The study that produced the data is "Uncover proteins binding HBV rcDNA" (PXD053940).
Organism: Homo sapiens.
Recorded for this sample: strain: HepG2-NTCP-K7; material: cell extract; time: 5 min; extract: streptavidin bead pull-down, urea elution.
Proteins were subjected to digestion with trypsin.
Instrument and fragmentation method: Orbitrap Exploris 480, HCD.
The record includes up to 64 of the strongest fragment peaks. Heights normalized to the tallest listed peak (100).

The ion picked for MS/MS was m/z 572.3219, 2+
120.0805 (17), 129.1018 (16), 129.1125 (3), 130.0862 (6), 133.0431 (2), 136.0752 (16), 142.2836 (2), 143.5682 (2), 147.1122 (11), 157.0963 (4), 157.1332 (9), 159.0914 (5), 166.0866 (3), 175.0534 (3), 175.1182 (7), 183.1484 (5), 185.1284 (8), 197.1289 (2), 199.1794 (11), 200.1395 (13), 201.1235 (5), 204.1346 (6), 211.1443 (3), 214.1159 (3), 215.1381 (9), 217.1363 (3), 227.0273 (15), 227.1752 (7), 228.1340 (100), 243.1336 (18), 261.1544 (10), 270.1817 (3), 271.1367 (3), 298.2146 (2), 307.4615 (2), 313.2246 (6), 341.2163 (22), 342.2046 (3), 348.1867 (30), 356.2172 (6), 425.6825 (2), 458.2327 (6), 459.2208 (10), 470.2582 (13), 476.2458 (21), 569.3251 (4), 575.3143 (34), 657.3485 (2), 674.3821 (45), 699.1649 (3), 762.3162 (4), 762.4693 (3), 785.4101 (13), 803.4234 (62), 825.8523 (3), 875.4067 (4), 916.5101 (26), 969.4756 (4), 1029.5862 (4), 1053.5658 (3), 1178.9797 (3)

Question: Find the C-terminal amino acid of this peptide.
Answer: Lysine, symbol K.

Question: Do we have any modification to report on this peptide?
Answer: Reportable modification: yes; carbamylation on the N-terminus.

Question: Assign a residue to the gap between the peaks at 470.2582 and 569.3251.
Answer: The separation is 99.0669, consistent with valine (V) at residue mass 99.0684.

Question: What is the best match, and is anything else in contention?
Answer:
1) [Carbamyl]-ALLEVVQSGGK, probability 90%

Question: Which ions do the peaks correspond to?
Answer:
147.1122 → y1 +K
204.1346 → y2 +G
261.1544 → y3 +G
348.1867 → y4 +S
476.2458 → y5 +Q
575.3143 → y6 +V
674.3821 → y7 +V
803.4234 → y8 +E
916.5101 → y9 +L
1029.5862 → y10 +L
228.1340 → b2 +[Carbamyl]-AL
341.2163 → b3 +L
470.2582 → b4 +E
569.3251 → b5 +V
129.1018 → y1-H2O
130.0862 → y1-NH3
458.2327 → y5-H2O
459.2208 → y5-NH3
657.3485 → y7-NH3
785.4101 → y8-H2O
200.1395 → a2
313.2246 → a3
199.1794 → internal LL-CO
215.1381 → internal LE-CO
227.1752 → internal LL
243.1336 → internal LE
356.2172 → internal LLE

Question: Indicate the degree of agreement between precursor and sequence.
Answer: Since the calculated m/z is 572.3220, the error works out to -0.3 ppm.

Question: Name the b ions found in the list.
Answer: b2, b3, b4 and b5.

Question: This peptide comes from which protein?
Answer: Proteasome subunit alpha-type 8 (PSMA8, Q8TAA3), residues 202 to 212 (shared; other genes: 1).